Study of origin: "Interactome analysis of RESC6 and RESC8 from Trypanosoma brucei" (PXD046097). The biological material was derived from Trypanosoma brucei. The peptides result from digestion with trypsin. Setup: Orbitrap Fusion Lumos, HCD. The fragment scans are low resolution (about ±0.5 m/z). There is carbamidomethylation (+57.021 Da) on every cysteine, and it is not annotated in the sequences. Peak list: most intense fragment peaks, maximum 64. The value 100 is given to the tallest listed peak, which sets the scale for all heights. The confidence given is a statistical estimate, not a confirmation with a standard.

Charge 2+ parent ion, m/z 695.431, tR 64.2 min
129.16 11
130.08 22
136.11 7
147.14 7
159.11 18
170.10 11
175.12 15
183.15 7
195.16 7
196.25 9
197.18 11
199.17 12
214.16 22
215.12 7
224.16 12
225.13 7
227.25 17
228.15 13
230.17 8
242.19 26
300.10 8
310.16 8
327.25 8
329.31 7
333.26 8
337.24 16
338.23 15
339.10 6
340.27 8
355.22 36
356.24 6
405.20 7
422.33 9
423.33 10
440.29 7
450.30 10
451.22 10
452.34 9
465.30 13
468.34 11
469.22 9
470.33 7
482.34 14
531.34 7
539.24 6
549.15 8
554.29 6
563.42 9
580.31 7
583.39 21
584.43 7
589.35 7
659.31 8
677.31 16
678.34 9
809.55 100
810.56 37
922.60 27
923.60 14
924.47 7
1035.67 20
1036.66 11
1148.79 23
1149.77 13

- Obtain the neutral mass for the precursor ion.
  1388.847 Da [(m/z − 1.00728) × 2].

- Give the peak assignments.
  y1 +R at 175.12, y4 +PPL at 482.34, y5 +T at 583.39, y7 +PE at 809.55, y7++ at 405.20, y8 +L at 922.60, y9 +L at 1035.67, y10 +L at 1148.79, b2 +QL at 242.19, b3 +L at 355.22, b4 +L at 468.34, y4-NH3 at 465.30, b2-H2O at 224.16, b3-H2O at 337.24, b4-H2O at 450.30, b5-H2O at 563.42, a2 at 214.16, a3 at 327.25, a4 at 440.29, b3 M+1 at 356.24, y5 M+1 at 584.43, y7 M+1 at 810.56, y8 M+1 at 923.60, y9 M+1 at 1036.66, y10 M+1 at 1149.77

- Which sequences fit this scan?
    QLLLLPETPPLR 99%

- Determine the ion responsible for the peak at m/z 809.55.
  m/z 809.55, ion y7, the last 7 residues (PETPPLR), charge 1+.